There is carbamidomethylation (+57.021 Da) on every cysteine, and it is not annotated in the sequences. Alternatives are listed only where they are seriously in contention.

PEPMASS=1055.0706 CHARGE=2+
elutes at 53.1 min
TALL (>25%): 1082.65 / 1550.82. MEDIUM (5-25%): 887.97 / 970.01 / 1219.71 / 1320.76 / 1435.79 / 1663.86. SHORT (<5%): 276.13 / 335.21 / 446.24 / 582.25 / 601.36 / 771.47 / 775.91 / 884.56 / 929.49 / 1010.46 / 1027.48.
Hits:
#1 AVFQLN(deam)DTHPTIAVAELLR	0.99
Mods: deamidation on N6; Chemical formula: C95H153N25O29; Calculated mass: 2108.1266 Da; Mass error: +0.0 ppm; Share of listed intensity explained: 89%; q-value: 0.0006; Order taken from the database: A1-V2, F3-Q4, P10-T11, A13-V14, A15-R19
Peak annotations:
601.36	y5
771.47	y7 +AV
884.56	y8 +I
1082.65	y10 +PT
1219.71	y11 +H
1320.76	y12 +T
1435.79	y13 +D
1550.82	y14 +N(deam)
775.91	y14++
970.01	y17++ +FQL
446.24	b4
1027.48	b9
887.97	y16-NH3++
1010.46	b9-NH3
276.13	internal-FQ

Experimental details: The biological material was derived from Polytomella sp. SAG 198.80. Experimental condition: strain: SAG 198.80; material: cells; medium: HAP medium with acetate (1 gC/L); time: exponential growth phase. Enzymatic digestion was performed using trypsin. The mass spectrometer was Q Exactive HF.